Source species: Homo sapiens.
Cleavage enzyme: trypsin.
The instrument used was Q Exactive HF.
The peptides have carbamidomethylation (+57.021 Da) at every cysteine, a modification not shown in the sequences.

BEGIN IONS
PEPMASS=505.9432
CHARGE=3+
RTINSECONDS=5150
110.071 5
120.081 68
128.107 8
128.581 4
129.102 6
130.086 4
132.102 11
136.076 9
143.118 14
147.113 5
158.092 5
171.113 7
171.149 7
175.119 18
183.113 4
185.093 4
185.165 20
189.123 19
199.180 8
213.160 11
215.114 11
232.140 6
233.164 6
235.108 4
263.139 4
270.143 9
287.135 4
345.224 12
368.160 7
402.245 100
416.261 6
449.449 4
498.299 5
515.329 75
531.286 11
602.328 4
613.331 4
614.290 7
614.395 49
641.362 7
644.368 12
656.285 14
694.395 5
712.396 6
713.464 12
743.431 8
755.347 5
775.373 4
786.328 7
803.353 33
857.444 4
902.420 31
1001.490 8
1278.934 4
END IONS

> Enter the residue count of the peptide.
Number of residues: 13.

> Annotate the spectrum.
y1 (175.119) | y2 (232.140) | y3 (345.224) | y4 (402.245) | y5 (515.329) | y6 (614.395) | y7 (713.464) | b5 (656.285) | b6 (803.353) | b7 (902.420) | b8 (1001.490) | y1-NH3 (158.092) | y2-NH3 (215.114) | y5-NH3 (498.299) | b6-NH3 (786.328) | LG-CO internal (143.118) | LG internal (171.113) | VL-CO internal (185.165) | VL internal (213.160) | GYF internal (368.160) | immonium F (120.081) | immonium Y (136.076)

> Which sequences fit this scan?
1) CKGYFFVVLGIGR (prob. 99%)